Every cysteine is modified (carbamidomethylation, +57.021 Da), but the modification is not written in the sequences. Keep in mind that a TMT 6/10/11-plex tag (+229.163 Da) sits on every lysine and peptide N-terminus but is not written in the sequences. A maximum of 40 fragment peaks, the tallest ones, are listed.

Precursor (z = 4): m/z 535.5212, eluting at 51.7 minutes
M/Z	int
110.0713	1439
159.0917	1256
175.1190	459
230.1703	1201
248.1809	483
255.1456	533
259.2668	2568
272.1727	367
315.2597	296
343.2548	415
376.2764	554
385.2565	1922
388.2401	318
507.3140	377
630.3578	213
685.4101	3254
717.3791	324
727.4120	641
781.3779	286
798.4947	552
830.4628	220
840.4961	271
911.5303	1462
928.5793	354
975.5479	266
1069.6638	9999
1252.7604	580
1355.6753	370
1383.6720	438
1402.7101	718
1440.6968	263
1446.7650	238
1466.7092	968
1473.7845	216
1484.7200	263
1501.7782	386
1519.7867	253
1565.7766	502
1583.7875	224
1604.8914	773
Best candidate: M(ox)FEQIHGGTHTVHWLT
Posterior probability: 90%
PTMs: oxidation on M1
Molecular formula: C94[13C]4H144N25[15N]O26S
Calculated monoisotopic mass: 2138.0570 Da
Mass error: -0.6 ppm
Share of listed intensity explained: 21%
Protein: Uncharacterized protein YhzB (yhzB, O31588)
Precursor neutral mass: 2138.056 Da
Peak identities: immonium H at 110.0713, immonium W at 159.0917, cleaved tag at 230.1703, b4-CH4SO at 717.3791, b4 at 781.3779, b5-CH4SO at 830.4628, a10 at 1355.6753, b10 at 1383.6720, b11-H2O at 1466.7092, b11 at 1484.7200, b12-CH4SO at 1519.7867, b12-H2O at 1565.7766, b12 at 1583.7875
Likely co-fragmented peptide: IAGVDIPR, charge 2, m/z 535.33; its peaks: y1 at 175.1190, y2 at 272.1727, y3 at 385.2565, b5 at 685.4101, y7 at 727.4120, b6 at 798.4947

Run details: Species: Bacillus subtilis PY79. Experimental condition: strain: PY79; material: mature spores; extract: high pH reversed-phase peptide fraction; fraction: 5. Digestion of the proteins employed trypsin. Instrument: Orbitrap Fusion.